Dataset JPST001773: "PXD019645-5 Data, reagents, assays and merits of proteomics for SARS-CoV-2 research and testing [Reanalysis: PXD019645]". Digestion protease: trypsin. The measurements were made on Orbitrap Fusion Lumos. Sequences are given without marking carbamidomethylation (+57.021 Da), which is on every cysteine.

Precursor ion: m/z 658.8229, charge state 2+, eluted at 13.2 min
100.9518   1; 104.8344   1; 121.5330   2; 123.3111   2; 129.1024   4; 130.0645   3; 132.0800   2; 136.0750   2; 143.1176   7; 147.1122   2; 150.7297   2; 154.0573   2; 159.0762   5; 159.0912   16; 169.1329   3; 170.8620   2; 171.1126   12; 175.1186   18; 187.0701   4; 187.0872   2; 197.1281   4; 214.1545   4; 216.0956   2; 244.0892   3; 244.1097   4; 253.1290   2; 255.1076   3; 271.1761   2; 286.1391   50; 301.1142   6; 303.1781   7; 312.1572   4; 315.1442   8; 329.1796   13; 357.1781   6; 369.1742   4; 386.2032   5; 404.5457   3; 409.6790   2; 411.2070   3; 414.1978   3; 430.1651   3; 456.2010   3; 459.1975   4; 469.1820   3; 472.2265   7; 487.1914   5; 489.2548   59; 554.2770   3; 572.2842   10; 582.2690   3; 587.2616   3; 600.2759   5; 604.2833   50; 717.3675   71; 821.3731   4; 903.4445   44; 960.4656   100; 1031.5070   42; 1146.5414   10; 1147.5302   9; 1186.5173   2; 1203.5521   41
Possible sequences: {"LGDAGWLDWQR": "99%"}
Modified residues: none | Formula: C60H85N17O17 | Calculated monoisotopic mass: 1315.6309 Da | Precursor mass error: +0.2 ppm | Share of listed intensity explained: 86% | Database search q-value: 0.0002 | Order taken from the database: none
Fragment assignments:
a2: 143.1176
int(DA-CO): 159.0762
imm W: 159.0912
b2: 171.1126
y1: 175.1186
int(DA): 187.0701
int(GW): 244.1097
b3: 286.1391
int(GDAG): 301.1142
y2: 303.1781
int(WQ): 315.1442
a4: 329.1796
b4: 357.1781
a5: 386.2032
b5: 414.1978
y3-NH3: 472.2265
y3: 489.2548
a6: 572.2842
b6-H2O: 582.2690
y4-NH3: 587.2616
b6: 600.2759
y4: 604.2833
y5: 717.3675
y6: 903.4445
y7: 960.4656
y8: 1031.5070
y9: 1146.5414
y10-NH3: 1186.5173
y10: 1203.5521